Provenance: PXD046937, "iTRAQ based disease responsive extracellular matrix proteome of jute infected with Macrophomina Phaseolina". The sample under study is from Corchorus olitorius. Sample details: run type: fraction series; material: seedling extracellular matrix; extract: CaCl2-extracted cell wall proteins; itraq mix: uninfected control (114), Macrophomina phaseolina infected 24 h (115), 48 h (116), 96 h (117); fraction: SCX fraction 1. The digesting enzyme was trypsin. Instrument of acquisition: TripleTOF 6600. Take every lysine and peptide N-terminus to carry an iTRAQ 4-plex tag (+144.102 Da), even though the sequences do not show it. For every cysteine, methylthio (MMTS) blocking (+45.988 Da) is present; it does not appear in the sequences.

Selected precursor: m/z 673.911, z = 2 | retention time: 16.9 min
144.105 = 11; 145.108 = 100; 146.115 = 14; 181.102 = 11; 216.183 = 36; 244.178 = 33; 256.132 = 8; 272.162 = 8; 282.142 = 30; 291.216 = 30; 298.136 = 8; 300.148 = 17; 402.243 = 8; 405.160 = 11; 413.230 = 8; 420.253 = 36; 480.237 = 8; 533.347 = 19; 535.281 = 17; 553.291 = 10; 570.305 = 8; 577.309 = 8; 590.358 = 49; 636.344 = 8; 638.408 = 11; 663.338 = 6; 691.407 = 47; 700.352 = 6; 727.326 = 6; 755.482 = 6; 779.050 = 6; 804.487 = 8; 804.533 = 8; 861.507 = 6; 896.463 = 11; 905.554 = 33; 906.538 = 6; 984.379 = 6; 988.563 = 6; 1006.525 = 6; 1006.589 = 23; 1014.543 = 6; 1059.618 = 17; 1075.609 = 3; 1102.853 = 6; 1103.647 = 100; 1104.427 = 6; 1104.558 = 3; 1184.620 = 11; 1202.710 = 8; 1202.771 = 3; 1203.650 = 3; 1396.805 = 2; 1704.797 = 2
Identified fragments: 291.22 = y1, 420.25 = y2, 533.35 = y3, 590.36 = y4, 691.41 = y5, 804.49 = y6, 905.55 = y7, 1006.59 = y8, 1103.65 = y9, 244.18 = b1, 402.24 = y2-H2O, 988.56 = y8-H2O, 638.41 = b5-H2O, 216.18 = a1, 272.16 = int ITG, 145.11 = tag ion
Peptide: VPTTITGLEK
Confidence: 99%
Molecular formula: C55[13C]6H107N13[15N]2O18; Cleavages seen: 9 of 9; Source protein: Leucine-rich repeat-containing N-terminal plant-type domain-containing protein (COLO4_30249, A0A1R3H9S0); Species: Corchorus olitorius; Neutral mass: 1345.807 Da; Order not fixed by the main ion series: none